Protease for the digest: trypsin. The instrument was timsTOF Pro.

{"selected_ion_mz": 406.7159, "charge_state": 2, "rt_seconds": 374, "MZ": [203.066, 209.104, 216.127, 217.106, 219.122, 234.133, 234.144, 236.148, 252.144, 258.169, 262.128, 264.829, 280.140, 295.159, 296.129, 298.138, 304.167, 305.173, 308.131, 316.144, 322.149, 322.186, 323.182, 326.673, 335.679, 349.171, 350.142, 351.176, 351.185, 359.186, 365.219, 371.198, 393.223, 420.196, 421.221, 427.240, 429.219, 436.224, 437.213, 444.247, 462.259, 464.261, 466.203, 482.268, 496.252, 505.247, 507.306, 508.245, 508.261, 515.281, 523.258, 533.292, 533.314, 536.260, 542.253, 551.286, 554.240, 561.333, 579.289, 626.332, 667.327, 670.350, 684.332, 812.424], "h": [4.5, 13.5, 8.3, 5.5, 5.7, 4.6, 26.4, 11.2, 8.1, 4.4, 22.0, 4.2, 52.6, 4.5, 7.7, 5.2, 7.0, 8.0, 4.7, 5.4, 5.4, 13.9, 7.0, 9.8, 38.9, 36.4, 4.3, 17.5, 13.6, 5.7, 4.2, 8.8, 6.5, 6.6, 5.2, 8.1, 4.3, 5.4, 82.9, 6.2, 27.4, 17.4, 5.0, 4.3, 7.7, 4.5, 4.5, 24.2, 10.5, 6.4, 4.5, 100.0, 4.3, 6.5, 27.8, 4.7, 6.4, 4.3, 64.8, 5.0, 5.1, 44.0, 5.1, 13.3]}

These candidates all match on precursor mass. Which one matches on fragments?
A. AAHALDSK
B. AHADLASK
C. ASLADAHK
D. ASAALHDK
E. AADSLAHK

Result: A, AAHALDSK. Matching the b and y ions to the spectrum gives 11 for A, 7 for B, 1 for C, 2 for D and 3 for E.

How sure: confident, 99%
Peak identities: internal-DS 203.066; internal-AH 209.104; y2 234.144; a3 252.144; b3-H2O 262.128; b3 280.140; internal-HAL 322.186; a4 323.182; y6-H2O²⁺ 326.673; y6²⁺ 335.679; y3 349.171; b4 351.176; y7²⁺ 371.198; internal-AHAL 393.223; internal-HALD 437.213; y4-H2O 444.247; y4 462.259; b5 464.261; y5-H2O 515.281; y5 533.292; b6 579.289; y6 670.350; parent 812.424